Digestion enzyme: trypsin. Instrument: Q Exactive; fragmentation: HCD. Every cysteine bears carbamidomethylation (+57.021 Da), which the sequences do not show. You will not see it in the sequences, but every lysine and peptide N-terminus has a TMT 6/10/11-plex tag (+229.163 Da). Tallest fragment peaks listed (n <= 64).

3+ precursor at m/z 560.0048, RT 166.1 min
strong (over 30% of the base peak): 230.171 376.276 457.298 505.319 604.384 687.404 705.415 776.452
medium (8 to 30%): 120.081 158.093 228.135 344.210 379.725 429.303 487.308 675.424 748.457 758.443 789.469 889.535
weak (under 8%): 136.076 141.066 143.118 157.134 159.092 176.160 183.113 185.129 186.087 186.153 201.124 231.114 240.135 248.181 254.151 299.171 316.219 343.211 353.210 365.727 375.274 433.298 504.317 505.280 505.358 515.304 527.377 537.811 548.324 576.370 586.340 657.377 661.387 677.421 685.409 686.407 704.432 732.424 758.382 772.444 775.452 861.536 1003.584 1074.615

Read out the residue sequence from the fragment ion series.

Precursor neutral mass is 1676.993 Da (m/z 560.0048, charge state 3+).

y fragments, read from the C-terminus, starting with one water and one proton (19.018):
y1 376.276: +357.258 = K(+229.16)
y2 505.319: +129.043 = E
y3 604.384: +99.065 = V
y4 675.424: +71.040 = A
y5 789.469: +114.045 = N
End of the y ladder to MH+: 888.53 = a gap, not read here

Beginning at a proton (1.007), read the b ions from the N-terminus:
b1 344.210: +343.203 = N with the terminal +229.16
b2 457.298: +113.088 = L/I
b4 705.415: +248.117 = possibly F + T (order not shown)
b5 776.452: +71.037 = A
b6 889.535: +113.083 = L/I
b7 1003.584: +114.049 = N
b8 1074.615: +71.031 = A
What remains between the final b ion and the whole peptide (MH+, less water)? 585.37 = a gap, not read here

Putting the steps together: NL[248.117 Da]ALNAVEK. This is not a full sequence. I and L are not distinguished.

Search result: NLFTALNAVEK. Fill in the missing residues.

The gap of 248.117 is FT, calculated 248.116.
Calculated mass 1676.987 Da; observed 1676.993 Da.

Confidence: very high
Explained peaks: 376.276: y1 | 505.319: y2 | 604.384: y3 | 675.424: y4 | 789.469: y5 | 344.210: b1 | 457.298: b2 | 705.415: b4 | 776.452: b5 | 889.535: b6 | 1003.584: b7 | 1074.615: b8 | 487.308: y2-H2O | 772.444: y5-NH3 | 687.404: b4-H2O | 758.443: b5-H2O | 316.219: a1 | 429.303: a2 | 576.370: a3 | 677.421: a4 | 748.457: a5 | 861.536: a6 | 157.134: int AL-CO | 158.093: int NA-CO | 185.129: int AL | 186.087: int NA | 228.135: int LN | 299.171: int ALN | 120.081: F immonium | 230.171: whole tag